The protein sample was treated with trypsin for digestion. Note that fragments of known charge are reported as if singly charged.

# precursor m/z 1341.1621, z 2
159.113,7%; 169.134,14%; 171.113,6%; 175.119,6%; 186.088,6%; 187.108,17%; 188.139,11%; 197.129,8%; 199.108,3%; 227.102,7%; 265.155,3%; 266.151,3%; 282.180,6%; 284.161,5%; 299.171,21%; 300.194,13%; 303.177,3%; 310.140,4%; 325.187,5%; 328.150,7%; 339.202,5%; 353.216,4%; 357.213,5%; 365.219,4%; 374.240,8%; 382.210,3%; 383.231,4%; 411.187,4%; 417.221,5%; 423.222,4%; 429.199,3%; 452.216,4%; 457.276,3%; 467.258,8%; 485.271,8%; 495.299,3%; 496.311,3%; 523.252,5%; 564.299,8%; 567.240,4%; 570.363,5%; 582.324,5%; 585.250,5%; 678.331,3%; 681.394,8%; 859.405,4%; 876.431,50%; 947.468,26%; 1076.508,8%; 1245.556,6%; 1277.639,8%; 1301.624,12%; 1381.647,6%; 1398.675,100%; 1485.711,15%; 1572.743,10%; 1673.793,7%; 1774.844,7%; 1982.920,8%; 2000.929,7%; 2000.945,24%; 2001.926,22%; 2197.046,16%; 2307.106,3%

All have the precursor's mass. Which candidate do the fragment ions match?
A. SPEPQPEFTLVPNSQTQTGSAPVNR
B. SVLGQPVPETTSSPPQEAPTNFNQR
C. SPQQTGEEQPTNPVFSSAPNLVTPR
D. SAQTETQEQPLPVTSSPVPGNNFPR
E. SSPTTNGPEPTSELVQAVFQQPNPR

Result: B, SVLGQPVPETTSSPPQEAPTNFNQR. b and y ions matched in the spectrum: 3 for A, 21 for B, 2 for C, 1 for D and 1 for E.

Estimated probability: 0.99
Annotated peaks: 175.119 (y1) | 303.177 (y2) | 417.221 (y3) | 678.331 (y5) | 876.431 (y7) | 947.468 (y8) | 1076.508 (y9) | 1301.624 (y11) | 1398.675 (y12) | 1485.711 (y13) | 1572.743 (y14) | 1673.793 (y15) | 1774.844 (y16) | 2000.929 (y18) | 2197.046 (y20) | 187.108 (b2) | 300.194 (b3) | 357.213 (b4) | 485.271 (b5) | 582.324 (b6) | 681.394 (b7) | 859.405 (y7-NH3) | 1381.647 (y12-NH3) | 1982.920 (y18-H2O) | 2307.106 (y21-H2O) | 282.180 (b3-H2O) | 339.202 (b4-H2O) | 467.258 (b5-H2O) | 159.113 (a2) | 457.276 (a5) | 169.134 (internal PV-CO) | 171.113 (internal LG) | 186.088 (internal GQ) | 197.129 (internal PV) | 199.108 (internal PT) | 227.102 (internal PE) | 299.171 (internal LGQ) | 310.140 (internal PET-H2O) | 325.187 (internal QPV) | 328.150 (internal PET) | 382.210 (internal GQPV) | 423.222 (internal PVPE) | 429.199 (internal PETT) | 452.216 (internal PPQE) | 523.252 (internal PPQEA)